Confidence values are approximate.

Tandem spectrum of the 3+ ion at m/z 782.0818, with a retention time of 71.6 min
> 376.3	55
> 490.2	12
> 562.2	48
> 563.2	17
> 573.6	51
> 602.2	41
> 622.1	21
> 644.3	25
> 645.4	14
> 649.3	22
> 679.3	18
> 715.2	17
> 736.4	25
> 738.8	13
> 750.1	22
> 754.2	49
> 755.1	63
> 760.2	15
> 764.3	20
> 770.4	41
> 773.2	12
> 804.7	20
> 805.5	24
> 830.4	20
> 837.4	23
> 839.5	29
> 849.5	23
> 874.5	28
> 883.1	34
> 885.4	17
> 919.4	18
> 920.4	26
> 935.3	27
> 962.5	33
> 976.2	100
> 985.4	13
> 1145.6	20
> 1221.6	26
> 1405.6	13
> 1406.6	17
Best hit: (tmt)-TAGYPNVNVTNFTSSWK(tmt), probability 90%
Mods: a TMT 6/10/11-plex tag on the N-terminus and a TMT 6/10/11-plex tag on K17
Molecular formula: C101[13C]8H164N24[15N]2O31
Intensity explained: 46%
Backbone bonds with an ion: 7 of 16
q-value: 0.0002
Measured neutral mass: 2343.224 Da
Order taken from the database: T1-Y4, P5-V9, T10-F12
Labelled peaks:
- y1, 376.3
- y2, 562.2
- y2 isotope, 563.2
- b9^2, 573.6
- b4, 622.1
- y3, 649.3
- y4, 736.4
- b12^2, 754.2
- y5, 837.4
- b14-H2O^2, 839.5
- b15-H2O^2, 883.1
- b16-H2O^2, 976.2
- b16^2, 985.4
- b9, 1145.6

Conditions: The sample comes from Sus scrofa domesticus. Recorded for this sample: material: lung tissue; tmt mix: control and hydrogen sulfide inhalation lung samples; fraction: fraction 4. Proteins were proteolysed with trypsin. Acquisition details: instrument Orbitrap Fusion Lumos, fragmentation CID. Fragment tolerance: 0.5 m/z.